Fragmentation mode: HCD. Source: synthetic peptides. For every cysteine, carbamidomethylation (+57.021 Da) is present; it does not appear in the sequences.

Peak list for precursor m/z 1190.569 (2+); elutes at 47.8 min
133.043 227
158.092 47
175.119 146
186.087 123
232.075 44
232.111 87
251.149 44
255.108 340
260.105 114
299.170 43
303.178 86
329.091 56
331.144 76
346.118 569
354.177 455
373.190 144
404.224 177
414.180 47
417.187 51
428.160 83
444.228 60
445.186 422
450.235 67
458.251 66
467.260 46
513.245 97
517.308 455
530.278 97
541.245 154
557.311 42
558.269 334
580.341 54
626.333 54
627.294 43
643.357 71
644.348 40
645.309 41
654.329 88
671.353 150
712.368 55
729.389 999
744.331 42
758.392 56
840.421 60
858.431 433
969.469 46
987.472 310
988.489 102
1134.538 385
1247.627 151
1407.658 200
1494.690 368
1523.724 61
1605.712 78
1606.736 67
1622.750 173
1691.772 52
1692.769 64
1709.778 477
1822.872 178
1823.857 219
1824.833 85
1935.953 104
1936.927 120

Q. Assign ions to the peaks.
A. 729.389 y6, 346.118 b3, 1709.778 y14, 517.308 y4, 858.431 y7, 445.186 b4, 1134.538 y9, 1494.690 y12, 558.269 b5, 987.472 y8, 133.043 imm. C(cam), 1407.658 y11, 1822.872 y15, 404.224 y3, 1622.750 y13, 541.245 b5-NH3, 1247.627 y10, 671.353 b6, 175.119 y1, 373.190 int(CVL), 186.087 b2, 260.105 int(CV), 1935.953 y16, 530.278 a5, 654.329 b6-NH3, 232.111 int(CV-CO), 303.178 y2, 428.160 b4-NH3, 1605.712 y13-NH3, 331.144 int(ACV), 643.357 a6, 1692.769 y14-H2O 13C, 444.228 int(ACVL), 840.421 y7-H2O, 758.392 b7, 329.091 b3-NH3, 712.368 y6-NH3, 1691.772 y14-H2O, 158.092 a2, 969.469 y8-H2O, 232.075 int(AC)

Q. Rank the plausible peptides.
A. NACVLLSQSCLFEEPDLTQR (confident)

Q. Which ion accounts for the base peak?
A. What appears at m/z 729.389 is y6, namely the last 6 residues (PDLTQR), charge 1+.

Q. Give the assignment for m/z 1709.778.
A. Peak at m/z 1709.778, assigned y14: the last 14 residues (SQSCLFEEPDLTQR), charge 1+.